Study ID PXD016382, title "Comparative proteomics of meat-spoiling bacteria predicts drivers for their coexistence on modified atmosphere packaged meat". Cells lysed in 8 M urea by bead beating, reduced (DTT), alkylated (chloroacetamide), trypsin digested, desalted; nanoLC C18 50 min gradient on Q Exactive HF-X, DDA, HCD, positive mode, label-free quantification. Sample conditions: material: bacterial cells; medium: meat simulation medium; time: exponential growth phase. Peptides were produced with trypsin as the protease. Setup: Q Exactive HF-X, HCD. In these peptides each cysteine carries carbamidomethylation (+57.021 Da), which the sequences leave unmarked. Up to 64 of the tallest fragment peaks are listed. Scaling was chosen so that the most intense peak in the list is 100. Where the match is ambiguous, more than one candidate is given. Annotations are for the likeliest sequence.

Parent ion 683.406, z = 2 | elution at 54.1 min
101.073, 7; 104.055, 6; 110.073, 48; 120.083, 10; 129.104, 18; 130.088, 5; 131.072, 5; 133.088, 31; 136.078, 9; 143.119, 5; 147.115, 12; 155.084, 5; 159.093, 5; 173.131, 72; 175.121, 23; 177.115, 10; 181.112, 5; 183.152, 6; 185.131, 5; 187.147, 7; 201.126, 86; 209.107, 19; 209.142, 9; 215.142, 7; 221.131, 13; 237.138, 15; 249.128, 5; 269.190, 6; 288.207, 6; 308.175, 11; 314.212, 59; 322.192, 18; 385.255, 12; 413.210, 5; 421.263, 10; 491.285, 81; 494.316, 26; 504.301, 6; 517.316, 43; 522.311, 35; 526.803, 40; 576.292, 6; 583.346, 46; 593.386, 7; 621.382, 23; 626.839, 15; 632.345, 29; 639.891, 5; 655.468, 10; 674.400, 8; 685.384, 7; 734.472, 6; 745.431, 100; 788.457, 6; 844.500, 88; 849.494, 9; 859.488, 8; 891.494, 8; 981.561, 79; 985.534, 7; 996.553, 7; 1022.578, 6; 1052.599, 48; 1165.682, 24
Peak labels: {"y1 +R": 175.121, "y2 +L": 288.207, "y4 +QT": 517.316, "y5 +D": 632.345, "y6 +L": 745.431, "y7 +V": 844.500, "y8 +H": 981.561, "y8++": 491.285, "y9 +A": 1052.599, "y9++": 526.803, "y10 +L": 1165.682, "y10++": 583.346, "y11++ +I": 639.891, "b2 +SI": 201.126, "b3 +L": 314.212, "b5 +AH": 522.311, "b6 +V": 621.382, "b7 +L": 734.472, "b8 +D": 849.494, "b5-H2O": 504.301, "a2": 173.131, "a5": 494.316, "a6": 593.386, "precursor-H2O++": 674.400, "internal AH-CO": 181.112, "internal LA": 185.131, "internal TL-CO": 187.147, "internal AH": 209.107, "internal HV-CO": 209.142, "internal TL": 215.142, "internal HV": 237.138, "internal AHV": 308.175, "internal LAH": 322.192, "internal LAHV": 421.263, "imm. Q": 101.073, "imm. H": 110.073}
Rank 1: SILAHVLDQTLR, 0.99
Chemical formula: C60H104N18O18
Calculated mass: 1364.7776 Da
Backbone bonds with an ion: 10 of 11
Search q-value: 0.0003
Protein: Valine--tRNA ligase (valS, A0AAW8RCY7)
Position in protein: 670-681
Taxon: Carnobacterium divergens
Measured neutral mass: 1364.797 Da
Residues whose order the peaks leave open: Q9-T10